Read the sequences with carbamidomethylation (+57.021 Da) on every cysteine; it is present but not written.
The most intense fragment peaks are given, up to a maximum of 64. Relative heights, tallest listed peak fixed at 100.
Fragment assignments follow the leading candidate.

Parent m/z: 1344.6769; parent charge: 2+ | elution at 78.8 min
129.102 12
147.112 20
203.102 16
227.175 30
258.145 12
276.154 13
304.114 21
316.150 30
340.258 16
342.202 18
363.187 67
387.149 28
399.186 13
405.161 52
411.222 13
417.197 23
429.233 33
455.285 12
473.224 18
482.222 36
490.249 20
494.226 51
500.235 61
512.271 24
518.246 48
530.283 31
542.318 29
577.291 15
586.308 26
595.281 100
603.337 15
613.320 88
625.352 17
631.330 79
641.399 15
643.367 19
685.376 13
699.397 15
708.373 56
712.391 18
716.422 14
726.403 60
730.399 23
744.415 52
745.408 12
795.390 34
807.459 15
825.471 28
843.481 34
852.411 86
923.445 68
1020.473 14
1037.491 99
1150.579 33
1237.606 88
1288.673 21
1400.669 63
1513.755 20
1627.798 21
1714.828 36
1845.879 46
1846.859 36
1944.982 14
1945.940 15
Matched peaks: {"y5": 595.281, "y10": 1037.491, "b6-H2O": 613.320, "y12": 1237.606, "y8": 852.411, "b6": 631.330, "y9": 923.445, "y3": 363.187, "y13": 1400.669, "b5-H2O": 500.235, "b7-H2O": 726.403, "b7": 744.415, "b4": 405.161, "y4": 494.226, "b5": 518.246, "y17": 1845.879, "y16": 1714.828, "y7": 795.390, "b8": 843.481, "y11": 1150.579, "internal SDLL": 429.233, "internal SDL": 316.150, "internal LL": 227.175, "b4-H2O": 387.149, "b8-H2O": 825.471, "internal TSDL": 417.197, "internal TSD": 304.114, "b12": 1288.673, "y15": 1627.798, "y1": 147.112, "y14": 1513.755, "a5": 490.249, "internal DLL": 342.202, "b2": 203.102, "internal LLL": 340.258, "a6": 603.337, "y10-NH3": 1020.473, "a7": 716.422, "y2": 276.154, "y2-H2O": 258.145, "internal DLLL": 455.285, "y1-H2O": 129.102}
ID: TTSDLLLVMSNLYSLNAGSLTMSEK
Conf.: very high
Calculated mass: 2687.3398 Da
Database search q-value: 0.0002
Source protein: UTP--glucose-1-phosphate uridylyltransferase (UGP2, Q16851)
Residues: 397-421

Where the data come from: Sample: Homo sapiens. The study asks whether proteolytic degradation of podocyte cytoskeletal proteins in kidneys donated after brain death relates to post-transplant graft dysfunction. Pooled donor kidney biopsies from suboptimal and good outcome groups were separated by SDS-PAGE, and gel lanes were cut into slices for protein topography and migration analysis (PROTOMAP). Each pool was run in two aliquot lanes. Sample details: run type: fraction series; material: kidney cortex biopsy, pooled; fraction: gel slice 13. Protease for the digest: trypsin. Mass spectrometer used: Q Exactive HF.